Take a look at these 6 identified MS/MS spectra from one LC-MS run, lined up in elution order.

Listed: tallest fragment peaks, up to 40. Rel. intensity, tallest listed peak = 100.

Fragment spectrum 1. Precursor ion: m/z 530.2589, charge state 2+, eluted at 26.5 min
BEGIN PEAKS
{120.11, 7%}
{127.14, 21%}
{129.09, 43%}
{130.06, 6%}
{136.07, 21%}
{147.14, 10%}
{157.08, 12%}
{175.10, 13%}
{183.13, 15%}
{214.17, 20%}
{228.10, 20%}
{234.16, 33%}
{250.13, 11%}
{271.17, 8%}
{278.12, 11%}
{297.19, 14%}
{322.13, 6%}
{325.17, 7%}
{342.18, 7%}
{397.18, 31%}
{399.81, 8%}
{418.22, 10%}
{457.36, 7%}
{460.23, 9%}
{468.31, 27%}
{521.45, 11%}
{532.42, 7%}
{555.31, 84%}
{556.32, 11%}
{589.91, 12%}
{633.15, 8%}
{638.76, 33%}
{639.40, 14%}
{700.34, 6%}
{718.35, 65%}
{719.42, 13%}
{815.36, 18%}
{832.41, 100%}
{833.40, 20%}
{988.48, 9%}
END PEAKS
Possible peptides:
- AGVNYSAYSK | firm, 99%
Chemical formula: C47H70N12O16
Matched intensity: 69%
Protein match: Outer membrane protein assembly factor BamA (bamA, A0ABU5LVK4)
Order not shown by the fragments: none
Peak annotations: 129.09 b2 | 136.07 Imm-Y | 147.14 y1 | 228.10 b3 | 234.16 y2 | 278.12 y5^2+ | 325.17 b4-NH3 | 342.18 b4 | 397.18 y3 | 468.31 y4 | 521.45 prec-H2O^2+ | 555.31 y5 | 556.32 y5 isotope | 700.34 y6-H2O | 718.35 y6 | 719.42 y6 isotope | 815.36 y7-NH3 | 832.41 y7 | 833.40 y7 isotope | 988.48 y9

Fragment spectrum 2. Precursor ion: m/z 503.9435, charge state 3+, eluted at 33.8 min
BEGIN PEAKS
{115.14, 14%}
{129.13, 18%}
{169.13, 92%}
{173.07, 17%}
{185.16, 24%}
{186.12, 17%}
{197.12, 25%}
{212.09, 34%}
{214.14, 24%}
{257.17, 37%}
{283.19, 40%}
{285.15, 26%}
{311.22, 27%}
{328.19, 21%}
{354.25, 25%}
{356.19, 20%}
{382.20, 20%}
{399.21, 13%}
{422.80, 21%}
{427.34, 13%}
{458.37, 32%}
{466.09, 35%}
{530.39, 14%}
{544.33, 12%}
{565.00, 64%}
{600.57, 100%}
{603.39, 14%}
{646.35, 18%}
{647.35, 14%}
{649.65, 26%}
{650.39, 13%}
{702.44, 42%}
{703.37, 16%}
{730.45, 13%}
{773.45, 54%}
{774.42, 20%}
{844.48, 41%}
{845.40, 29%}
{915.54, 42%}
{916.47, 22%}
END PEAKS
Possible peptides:
- GGPVAGGVAAAGDRLNK | firm, 99%
Chemical formula: C63H108N22O21
Matched intensity: 61%
Protein match: 30S ribosomal protein S1 (rpsA, A0A147J5T8)
Order not shown by the fragments: G6-V8, G12-D13, R14-K17
Peak annotations: 115.14 b2 | 129.13 y1-H2O | 212.09 b3 | 283.19 a4 | 311.22 b4 | 354.25 a5 | 356.19 y3-H2O | 382.20 b5 | 422.80 y8^2+ | 458.37 y9^2+ | 466.09 y15^3+ | 530.39 y4 | 565.00 y12^2+ | 600.57 y13^2+ | 702.44 y6 | 703.37 y6 isotope | 773.45 y7 | 774.42 y7 isotope | 844.48 y8 | 915.54 y9 | 916.47 y9 isotope

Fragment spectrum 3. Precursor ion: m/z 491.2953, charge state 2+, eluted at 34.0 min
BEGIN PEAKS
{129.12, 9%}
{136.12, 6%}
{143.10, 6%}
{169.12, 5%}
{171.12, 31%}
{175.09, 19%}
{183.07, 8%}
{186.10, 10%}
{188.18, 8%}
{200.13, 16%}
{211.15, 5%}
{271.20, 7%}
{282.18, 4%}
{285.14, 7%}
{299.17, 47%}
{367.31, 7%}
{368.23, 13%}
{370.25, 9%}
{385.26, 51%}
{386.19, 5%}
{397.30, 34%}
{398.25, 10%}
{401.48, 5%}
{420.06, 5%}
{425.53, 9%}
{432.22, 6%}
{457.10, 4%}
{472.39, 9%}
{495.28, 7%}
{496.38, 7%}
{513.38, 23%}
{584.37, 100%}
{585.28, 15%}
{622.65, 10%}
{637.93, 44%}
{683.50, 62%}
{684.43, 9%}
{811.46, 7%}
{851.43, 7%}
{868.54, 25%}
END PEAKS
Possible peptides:
- LGQVAQPLR | firm, 99%
Chemical formula: C43H76N14O12
Matched intensity: 69%
Protein match: Glutamate--tRNA ligase (gltX, A0A7Y7UPX2)
Order not shown by the fragments: P7-L8
Peak annotations: 143.10 a2 | 171.12 b2 | 175.09 y1 | 282.18 b3-NH3 | 299.17 b3 | 367.31 y3-H2O | 368.23 y3-NH3 | 370.25 a4 | 385.26 y3 | 386.19 y3 isotope | 398.25 b4 | 495.28 y4-H2O | 496.38 y4-NH3 | 513.38 y4 | 584.37 y5 | 585.28 y5 isotope | 683.50 y6 | 684.43 y6 isotope | 811.46 y7 | 851.43 y8-NH3 | 868.54 y8

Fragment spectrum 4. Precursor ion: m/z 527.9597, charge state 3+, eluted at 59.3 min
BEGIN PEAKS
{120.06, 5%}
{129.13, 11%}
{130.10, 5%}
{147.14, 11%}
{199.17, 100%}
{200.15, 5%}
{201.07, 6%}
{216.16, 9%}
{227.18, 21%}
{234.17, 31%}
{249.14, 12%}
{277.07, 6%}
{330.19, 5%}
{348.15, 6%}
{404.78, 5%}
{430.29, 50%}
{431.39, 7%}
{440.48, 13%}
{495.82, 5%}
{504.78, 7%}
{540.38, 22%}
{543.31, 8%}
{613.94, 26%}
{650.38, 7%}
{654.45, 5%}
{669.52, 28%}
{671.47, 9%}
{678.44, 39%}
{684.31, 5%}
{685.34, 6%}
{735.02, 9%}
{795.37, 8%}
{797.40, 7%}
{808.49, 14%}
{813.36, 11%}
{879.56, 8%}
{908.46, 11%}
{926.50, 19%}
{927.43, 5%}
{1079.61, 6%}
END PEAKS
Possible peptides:
- LIEFAEAHQIPVSK | firm, 99%
Chemical formula: C73H116N18O21
Matched intensity: 76%
Protein match: Argininosuccinate synthase (argG, A0A7Y7UQN2)
Order not shown by the fragments: P11-V12
Peak annotations: 120.06 Imm-F | 129.13 y1-H2O | 147.14 y1 | 199.17 a2 | 227.18 b2 | 234.17 y2 | 404.78 y7^2+ | 430.29 y4 | 440.48 y8^2+ | 495.82 y9-H2O^2+ | 504.78 y9^2+ | 540.38 y10^2+ | 543.31 y5 | 613.94 y11^2+ | 654.45 y6-NH3 | 669.52 y12-H2O^2+ | 671.47 y6 | 678.44 y12^2+ | 685.34 b6-H2O | 735.02 y13^2+ | 808.49 y7 | 879.56 y8 | 1079.61 y10

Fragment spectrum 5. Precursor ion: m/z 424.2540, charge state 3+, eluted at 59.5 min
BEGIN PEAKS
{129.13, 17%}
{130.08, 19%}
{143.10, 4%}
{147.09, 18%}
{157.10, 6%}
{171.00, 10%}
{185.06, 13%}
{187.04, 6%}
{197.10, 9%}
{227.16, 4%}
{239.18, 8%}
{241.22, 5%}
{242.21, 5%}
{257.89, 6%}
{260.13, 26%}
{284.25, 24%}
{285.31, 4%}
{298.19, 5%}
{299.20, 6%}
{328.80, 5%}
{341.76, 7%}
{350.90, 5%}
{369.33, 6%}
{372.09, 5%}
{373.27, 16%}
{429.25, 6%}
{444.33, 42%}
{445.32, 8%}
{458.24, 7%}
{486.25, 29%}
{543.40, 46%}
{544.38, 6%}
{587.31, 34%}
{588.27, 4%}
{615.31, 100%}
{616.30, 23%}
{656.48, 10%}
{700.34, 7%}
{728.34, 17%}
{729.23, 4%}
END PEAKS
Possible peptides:
- TRGGGGEIVALLK | firm, 99%
Chemical formula: C55H99N17O17
Matched intensity: 72%
Order not shown by the fragments: T1-G4
Peak annotations: 129.13 y1-H2O | 130.08 y1-NH3 or b2^2+ | 147.09 y1 | 241.22 b2-NH3 | 242.21 y2-H2O | 260.13 y2 | 298.19 b3-NH3 | 299.20 b7-H2O^2+ | 328.80 y6^2+ | 372.09 b4 | 373.27 y3 | 429.25 b5 | 444.33 y4 | 445.32 y4 isotope | 486.25 b6 | 543.40 y5 | 544.38 y5 isotope | 615.31 b7 | 616.30 b7 isotope | 656.48 y6 | 728.34 b8 | 729.23 b8 isotope

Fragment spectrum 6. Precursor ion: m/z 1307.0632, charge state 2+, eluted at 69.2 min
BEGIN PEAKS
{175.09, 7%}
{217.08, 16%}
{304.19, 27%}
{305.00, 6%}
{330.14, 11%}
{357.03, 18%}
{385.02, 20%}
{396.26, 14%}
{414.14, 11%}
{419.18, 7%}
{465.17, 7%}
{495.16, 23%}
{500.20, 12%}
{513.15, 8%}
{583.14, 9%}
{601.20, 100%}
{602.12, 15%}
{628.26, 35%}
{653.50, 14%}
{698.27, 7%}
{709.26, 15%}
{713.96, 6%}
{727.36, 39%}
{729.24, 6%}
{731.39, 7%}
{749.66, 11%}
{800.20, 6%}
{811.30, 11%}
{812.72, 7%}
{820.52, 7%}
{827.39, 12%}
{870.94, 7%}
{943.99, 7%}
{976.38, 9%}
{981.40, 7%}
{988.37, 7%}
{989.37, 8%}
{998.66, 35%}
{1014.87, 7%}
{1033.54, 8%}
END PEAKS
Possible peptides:
- C(+57.02)QIDTPSAGTVDVPNSC(+57.02)GTSFDER | good, 90%
Chemical formula: C105H165N31O43S2
Matched intensity: 45%
Protein match: TonB-dependent receptor (NS258_10910, A0A147J7Z4)
Order not shown by the fragments: C1-T5, P6-A8, G9-C17, G18-T19, S20-F21
Peak annotations: 175.09 y1 | 304.19 y2 | 385.02 b3-NH3 | 419.18 y3 | 500.20 b4-NH3 | 601.20 b5-NH3 | 602.12 b5-NH3 isotope | 653.50 y5 | 698.27 b6-NH3 | 811.30 y7 | 870.94 y16^2+ | 998.66 y19^2+

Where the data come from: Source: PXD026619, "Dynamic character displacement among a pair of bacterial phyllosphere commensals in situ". The study covers Rhizobium sp. Leaf68 and Sphingomonas sp. Leaf257. Cleaved with trypsin. Instrument and fragmentation method: Orbitrap Fusion, HCD. Fragment m/z values are accurate only to about 0.5.